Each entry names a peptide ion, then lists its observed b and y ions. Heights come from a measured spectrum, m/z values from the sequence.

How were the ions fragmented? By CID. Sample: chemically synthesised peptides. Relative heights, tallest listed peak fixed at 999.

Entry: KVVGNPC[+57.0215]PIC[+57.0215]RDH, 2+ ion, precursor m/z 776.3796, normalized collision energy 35
271.104 64 y2
327.239 64 b3
384.261 32 b4
399.190 32 y6^2
427.205 32 y3
483.266 32 b9^2
498.303 97 b5
527.732 129 y8^2
584.753 226 y9^2
587.235 64 y4
613.264 64 y10^2
641.331 193 b11^2
662.798 354 y11^2
698.845 999 b12^2
700.320 226 y5
712.332 677 y12^2
755.387 677 b7
797.372 226 y6
852.440 64 b8
965.524 129 b9
1054.456 677 y8
1125.554 64 b10
1225.520 97 y10
1281.656 97 b11
1324.589 64 y11
1396.682 322 b12
1423.657 64 y12

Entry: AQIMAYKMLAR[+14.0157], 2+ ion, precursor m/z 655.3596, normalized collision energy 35
189.135 60 y1
200.103 180 b2
260.172 70 y2
313.187 210 b3
316.699 50 y5^2
373.256 140 y3
398.231 30 y6^2
433.749 70 y7^2
444.228 80 b4
469.235 30 b8^2
499.270 440 y8^2
504.296 400 y4
515.265 110 b5
525.777 100 b9^2
555.812 999 y9^2
561.296 100 b10^2
619.841 210 y10^2
632.391 559 y5
678.328 120 b6
795.455 739 y6
806.423 50 b7
866.492 789 y7
937.463 120 b8
997.532 739 y8
1050.547 70 b9
1110.616 460 y9
1121.585 170 b10

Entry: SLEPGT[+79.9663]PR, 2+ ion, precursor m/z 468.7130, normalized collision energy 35
175.119 60 y1
201.123 320 b2
255.607 30 y4^2
272.172 140 y2
304.134 40 y5^2
330.166 400 b3
368.655 180 y6^2
425.197 40 y7^2
427.219 20 b4
453.186 40 y3
510.207 30 y4
607.260 999 y5
736.303 160 y6

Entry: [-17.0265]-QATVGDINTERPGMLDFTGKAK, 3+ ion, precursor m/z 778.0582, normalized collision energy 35
284.124 20 b3
383.193 70 b4
440.214 30 b5
504.314 10 y5
555.241 110 b6
582.808 60 y11^2
651.382 60 y6
660.858 130 y12^2
661.820 30 b13^2
668.325 30 b7
725.380 60 y13^2
766.409 70 y7
832.925 410 y15^2
879.493 20 y8
883.416 20 b9
889.467 290 y16^2
946.980 180 y17^2
965.454 10 b18^2
975.491 999 y18^2
993.965 10 b19^2
1025.025 40 y19^2
1093.531 20 b21^2
1164.608 60 y11
1168.559 40 b11

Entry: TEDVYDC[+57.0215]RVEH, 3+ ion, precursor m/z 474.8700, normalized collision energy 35
156.077 20 y1
231.098 160 b2
346.124 50 b3
350.663 240 y5^2
408.177 30 y6^2
445.193 50 b4
489.709 120 y7^2
539.243 180 y8^2
540.289 20 y4
596.756 999 y9^2
634.267 30 b10^2
661.278 130 y10^2
700.320 20 y5
723.283 40 b6

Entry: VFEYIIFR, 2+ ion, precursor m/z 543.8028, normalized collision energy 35
175.119 60 y1
247.144 400 b2
322.187 280 y2
356.213 20 y5^2
376.187 180 b3
420.734 10 y6^2
435.271 390 y3
494.269 70 y7^2
548.355 100 y4
652.334 180 b5
711.419 490 y5
765.418 150 b6
840.461 999 y6
912.487 50 b7
987.530 60 y7

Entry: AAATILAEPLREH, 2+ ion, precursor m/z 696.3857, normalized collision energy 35
285.119 20 y2
315.166 40 b4
426.222 10 y7^2
428.250 70 b5
441.220 60 y3
482.764 40 y8^2
539.306 80 y9^2
541.334 80 b6
554.305 30 y4
589.830 120 y10^2
612.372 40 b7
625.349 80 y11^2
651.357 999 y5
660.867 20 y12^2
741.414 60 b8
780.400 539 y6
851.437 779 y7
951.551 10 b10
964.521 649 y8
1077.605 110 y9
1107.652 100 b11
1178.653 20 y10
1236.695 200 b12

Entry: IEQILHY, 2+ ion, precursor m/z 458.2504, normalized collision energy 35
182.081 80 y1
243.134 509 b2
319.140 110 y2
337.187 50 y5^2
367.713 130 b6^2
371.193 160 b3
401.708 30 y6^2
432.224 140 y3
484.277 60 b4
545.308 240 y4
597.361 50 b5
673.367 999 y5
734.420 150 b6
802.409 150 y6

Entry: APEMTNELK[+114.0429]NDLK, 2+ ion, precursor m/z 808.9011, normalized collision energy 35
260.197 260 y2
298.140 150 b3
375.224 140 y3
429.180 110 b4
487.269 20 y7^2
489.267 529 y4
530.228 130 b5
544.291 30 y8^2
564.771 40 b9^2
594.815 70 y9^2
644.271 140 b6
660.335 250 y10^2
679.306 60 b11^2
724.856 210 y11^2
731.405 699 y5
735.848 170 b12^2
773.313 999 b7
844.489 639 y6
886.398 160 b8
973.531 320 y7
1087.574 619 y8
1128.535 559 b9
1188.622 619 y9
1242.578 110 b10
1319.662 390 y10
1357.605 509 b11
1448.705 170 y11
1470.689 220 b12

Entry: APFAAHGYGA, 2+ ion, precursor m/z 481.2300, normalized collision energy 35
147.076 40 y2
169.097 70 b2
310.140 30 y3
316.166 100 b3
326.664 10 b7^2
367.161 40 y4
387.203 80 b4
397.185 270 y8^2
408.195 150 b8^2
436.706 639 b9^2
445.711 999 y9^2
458.240 150 b5
504.220 80 y5
575.257 110 y6
595.299 80 b6
646.294 190 y7
652.320 40 b7
793.363 340 y8
815.383 150 b8
872.405 80 b9
890.416 20 y9